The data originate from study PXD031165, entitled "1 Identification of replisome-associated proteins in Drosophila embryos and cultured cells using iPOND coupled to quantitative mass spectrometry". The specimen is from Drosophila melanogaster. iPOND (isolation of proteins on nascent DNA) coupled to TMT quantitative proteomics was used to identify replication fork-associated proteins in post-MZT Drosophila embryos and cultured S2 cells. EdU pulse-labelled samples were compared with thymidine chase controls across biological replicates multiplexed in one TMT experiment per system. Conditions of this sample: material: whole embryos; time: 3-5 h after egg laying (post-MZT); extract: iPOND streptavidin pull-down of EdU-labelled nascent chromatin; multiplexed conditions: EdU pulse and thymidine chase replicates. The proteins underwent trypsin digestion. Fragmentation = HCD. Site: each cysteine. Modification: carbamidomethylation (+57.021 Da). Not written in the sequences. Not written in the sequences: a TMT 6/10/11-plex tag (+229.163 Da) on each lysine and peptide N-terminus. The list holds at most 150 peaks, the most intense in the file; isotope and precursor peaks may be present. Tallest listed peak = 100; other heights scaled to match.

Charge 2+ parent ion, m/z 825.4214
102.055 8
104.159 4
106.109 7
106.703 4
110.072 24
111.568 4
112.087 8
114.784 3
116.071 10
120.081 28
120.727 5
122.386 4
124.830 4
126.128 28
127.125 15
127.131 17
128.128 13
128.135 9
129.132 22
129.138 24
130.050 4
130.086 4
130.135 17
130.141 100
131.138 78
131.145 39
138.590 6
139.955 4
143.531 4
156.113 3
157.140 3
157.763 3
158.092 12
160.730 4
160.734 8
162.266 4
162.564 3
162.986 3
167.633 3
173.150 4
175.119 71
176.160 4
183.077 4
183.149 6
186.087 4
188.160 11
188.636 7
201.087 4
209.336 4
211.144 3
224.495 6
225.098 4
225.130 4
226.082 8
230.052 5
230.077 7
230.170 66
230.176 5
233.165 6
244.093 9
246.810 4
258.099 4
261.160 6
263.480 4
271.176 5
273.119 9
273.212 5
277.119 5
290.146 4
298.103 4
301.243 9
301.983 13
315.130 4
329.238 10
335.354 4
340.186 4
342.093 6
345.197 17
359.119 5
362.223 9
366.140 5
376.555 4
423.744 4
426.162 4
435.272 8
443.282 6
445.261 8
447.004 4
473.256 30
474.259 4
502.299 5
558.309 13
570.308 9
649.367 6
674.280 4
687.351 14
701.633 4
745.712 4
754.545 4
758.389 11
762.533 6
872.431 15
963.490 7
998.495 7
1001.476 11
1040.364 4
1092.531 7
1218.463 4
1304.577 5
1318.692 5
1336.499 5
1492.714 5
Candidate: VNDEANEFLVDR
ID confidence: 99%
Modified residues: only the fixed ones
Formula: C68[13C]4H113N18[15N]O25
Precursor mass error: +1.4 ppm
Cleavages seen: 10 of 11
Precursor neutral mass: 1648.828 Da
Interpreted peaks: reporter ion 130.141, reporter ion 131.138, y1 175.119, tag ion 230.170, reporter ion 131.145, immonium F 120.081, reporter ion 126.128, reporter ion 129.138, reporter ion 129.132, reporter ion 127.131, reporter ion 130.135, reporter ion 127.125, b6 872.431, b4 687.351, b3 558.309, reporter ion 128.128, y1-NH3 158.092, b7 1001.476, b5 758.389, b1 329.238, reporter ion 128.135, a1 301.243, y2-NH3 273.119, immonium R-NH3 112.087, immonium E 102.055, y8 963.490, y9 1092.531, y5 649.367, b2 443.282, int. NDE 359.119, y11-NH3 1304.577, y4 502.299, int. EAN 315.130, y2 290.146